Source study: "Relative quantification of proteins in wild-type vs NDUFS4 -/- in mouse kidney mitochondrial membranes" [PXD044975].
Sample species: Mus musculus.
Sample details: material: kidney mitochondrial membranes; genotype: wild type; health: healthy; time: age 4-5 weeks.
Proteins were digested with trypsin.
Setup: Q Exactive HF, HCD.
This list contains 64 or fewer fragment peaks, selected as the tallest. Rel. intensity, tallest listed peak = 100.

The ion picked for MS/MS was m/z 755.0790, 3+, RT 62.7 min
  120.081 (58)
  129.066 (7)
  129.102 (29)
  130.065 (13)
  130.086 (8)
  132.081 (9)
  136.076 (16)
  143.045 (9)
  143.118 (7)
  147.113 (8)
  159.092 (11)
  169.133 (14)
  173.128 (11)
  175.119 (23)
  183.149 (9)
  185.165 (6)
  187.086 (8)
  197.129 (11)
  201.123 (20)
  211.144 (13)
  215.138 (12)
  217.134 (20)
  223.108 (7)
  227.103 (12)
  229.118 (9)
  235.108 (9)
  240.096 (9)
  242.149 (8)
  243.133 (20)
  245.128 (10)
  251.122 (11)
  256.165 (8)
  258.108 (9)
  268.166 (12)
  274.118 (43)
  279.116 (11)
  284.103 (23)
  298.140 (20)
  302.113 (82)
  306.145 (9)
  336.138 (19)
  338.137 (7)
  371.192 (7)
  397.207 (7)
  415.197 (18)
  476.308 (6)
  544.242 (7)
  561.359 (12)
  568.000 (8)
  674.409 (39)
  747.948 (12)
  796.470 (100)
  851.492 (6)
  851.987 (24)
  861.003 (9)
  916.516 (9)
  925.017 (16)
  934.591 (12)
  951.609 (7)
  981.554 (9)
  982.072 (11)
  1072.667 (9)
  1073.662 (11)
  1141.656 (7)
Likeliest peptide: DWLEQPFPEAVPSLRPLLR, 99%
Mods: none
Calculated monoisotopic mass: 2262.2161 Da
Error: -0.4 ppm
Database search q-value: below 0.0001
From protein: Membrane-bound acylglycerophosphatidylinositol O-acyltransferase MBOAT7 (Mboat7, Q8CHK3)
Species: Mus musculus
Measured neutral mass: 2262.215 Da
Residues the ladder does not order: D1-W2, P8-E9, A10-V11, P12-L18
Explained peaks:
  120.081 imm(F)
  159.092 imm(W)
  169.133 internal-VP-CO
  173.128 internal-SL-CO
  175.119 y_1
  183.149 internal-PL-CO
  197.129 internal-VP
  201.123 internal-SL
  211.144 internal-PL
  215.138 internal-LE-CO
  217.134 internal-PF-CO
  227.103 internal-PE
  240.096 internal-EQ-H2O
  243.133 internal-LE
  245.128 internal-PF
  258.108 internal-EQ
  268.166 internal-AVP
  274.118 a_2
  284.103 b_2-H2O
  298.140 internal-PEA
  302.113 b_2
  371.192 internal-LEQ
  397.207 internal-PEAV
  415.197 b_3
  476.308 y_8²⁺
  544.242 b_4
  561.359 y_10²⁺
  674.409 y_12²⁺
  747.948 y_13²⁺
  796.470 y_14²⁺
  851.492 y_15-H2O²⁺
  851.987 y_15-NH3²⁺
  916.516 y_16-NH3²⁺
  925.017 y_16²⁺
  934.591 y_8-NH3
  951.609 y_8
  981.554 y_17²⁺